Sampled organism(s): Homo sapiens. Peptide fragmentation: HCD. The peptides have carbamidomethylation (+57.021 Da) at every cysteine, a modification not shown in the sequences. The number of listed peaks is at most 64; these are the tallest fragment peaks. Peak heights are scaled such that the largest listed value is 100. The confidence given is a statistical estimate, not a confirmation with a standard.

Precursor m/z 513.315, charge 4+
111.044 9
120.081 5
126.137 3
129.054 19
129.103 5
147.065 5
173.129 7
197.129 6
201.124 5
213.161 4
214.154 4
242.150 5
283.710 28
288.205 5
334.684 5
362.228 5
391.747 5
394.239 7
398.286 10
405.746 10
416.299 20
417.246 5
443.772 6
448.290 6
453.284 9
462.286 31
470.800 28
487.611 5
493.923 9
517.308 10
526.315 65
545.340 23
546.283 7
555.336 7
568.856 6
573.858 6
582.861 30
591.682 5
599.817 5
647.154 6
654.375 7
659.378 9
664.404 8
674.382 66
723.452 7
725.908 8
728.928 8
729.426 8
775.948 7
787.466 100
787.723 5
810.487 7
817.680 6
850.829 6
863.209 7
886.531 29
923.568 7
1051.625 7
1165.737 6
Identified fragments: 416.30 y3, 545.34 y4, 674.38 y5, 787.47 y6, 394.24 y6(2+), 886.53 y7, 443.77 y7(2+), 664.40 y11(2+), 728.93 y12(2+), 398.29 b3, 723.45 b6, 362.23 b6(2+), 810.49 b7, 405.75 b7(2+), 923.57 b8, 462.29 b8(2+), 1051.63 b9, 526.32 b9(2+), 582.86 b10(2+), 129.10 y1-H2O, 555.34 y9-H2O(2+), 453.28 b8-H2O(2+), 517.31 b9-H2O(2+), 573.86 b10-H2O(2+), 173.13 SI-CO internal, 197.13 PV internal, 201.12 SI internal, 213.16 IV internal, 214.15 IQ-CO internal, 242.15 IQ internal, 729.43 y12(2+)+i
Assignment: RKLPVESIQIVLEELRK
How sure: 99%
PTMs: none | Elemental formula: C92H164N26O26 | Monoisotopic mass: 2049.2310 Da | Matched intensity: 70% | Cleavages seen: 11 of 16 | Source protein: Vacuolar protein-sorting-associated protein 25 (VPS25, Q9BRG1) | Location: 67-83 | Species: Homo sapiens | Order not fixed by the main ion series: R1-L3, P4-V5, L15-K17